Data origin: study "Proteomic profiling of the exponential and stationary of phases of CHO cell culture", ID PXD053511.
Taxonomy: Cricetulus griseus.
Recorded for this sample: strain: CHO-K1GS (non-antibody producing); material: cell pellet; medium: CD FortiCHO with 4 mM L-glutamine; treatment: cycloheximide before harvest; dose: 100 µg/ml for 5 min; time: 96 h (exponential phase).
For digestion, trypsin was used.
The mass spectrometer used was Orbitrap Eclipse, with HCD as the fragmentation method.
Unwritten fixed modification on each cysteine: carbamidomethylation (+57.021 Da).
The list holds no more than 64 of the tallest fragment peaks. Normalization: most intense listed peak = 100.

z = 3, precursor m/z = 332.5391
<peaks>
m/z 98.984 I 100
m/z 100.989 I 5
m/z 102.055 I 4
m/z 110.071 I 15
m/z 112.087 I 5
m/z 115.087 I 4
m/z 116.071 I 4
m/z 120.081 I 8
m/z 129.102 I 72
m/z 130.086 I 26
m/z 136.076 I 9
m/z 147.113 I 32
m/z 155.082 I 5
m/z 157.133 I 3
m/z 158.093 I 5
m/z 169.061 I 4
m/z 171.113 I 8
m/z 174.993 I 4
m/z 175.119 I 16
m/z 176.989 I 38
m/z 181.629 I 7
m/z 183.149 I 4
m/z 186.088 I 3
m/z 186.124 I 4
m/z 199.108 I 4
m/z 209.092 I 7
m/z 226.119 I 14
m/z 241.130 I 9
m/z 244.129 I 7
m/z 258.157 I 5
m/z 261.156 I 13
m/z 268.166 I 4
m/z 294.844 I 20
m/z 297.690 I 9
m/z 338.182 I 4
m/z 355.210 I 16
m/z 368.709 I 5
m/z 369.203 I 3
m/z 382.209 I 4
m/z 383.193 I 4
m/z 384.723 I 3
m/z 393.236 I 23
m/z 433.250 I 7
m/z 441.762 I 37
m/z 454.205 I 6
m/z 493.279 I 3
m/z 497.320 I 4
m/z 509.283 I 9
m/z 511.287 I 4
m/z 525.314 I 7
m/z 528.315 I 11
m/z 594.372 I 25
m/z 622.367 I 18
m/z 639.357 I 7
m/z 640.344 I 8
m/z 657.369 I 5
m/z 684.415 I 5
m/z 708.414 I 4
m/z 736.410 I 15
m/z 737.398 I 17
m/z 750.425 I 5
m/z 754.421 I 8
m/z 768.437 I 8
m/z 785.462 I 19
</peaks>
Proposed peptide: LPTRPGLNK (0.99)
Modifications: none
Formula: C44H78N14O12
Calculated monoisotopic mass: 994.5924 Da
Precursor error: +3.1 ppm
Share of listed intensity explained: 48%
Backbone bonds with an ion: 7 of 8
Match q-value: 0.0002
Protein: Histone deacetylase complex subunit SAP30 (Sap30, G3HKY1)
Position in protein: 167-175
Taxon: Cricetulus griseus
Neutral mass: 994.595 Da
Peak labels:
* 112.09 = immonium R-NH3
* 129.10 = y1-H2O
* 130.09 = y1-NH3
* 147.11 = y1
* 183.15 = a2
* 244.13 = y2-NH3
* 261.16 = y2
* 268.17 = PGL internal
* 294.84 = y8^3
* 355.21 = PTR internal
* 382.21 = PGLN internal
* 384.72 = y7-NH3^2
* 393.24 = y7^2
* 433.25 = y8-NH3^2
* 441.76 = y8^2
* 509.28 = PTRPG internal
* 511.29 = y5-NH3
* 528.32 = y5
* 594.37 = a6
* 622.37 = b6
* 684.42 = y6
* 768.44 = y7-NH3
* 785.46 = y7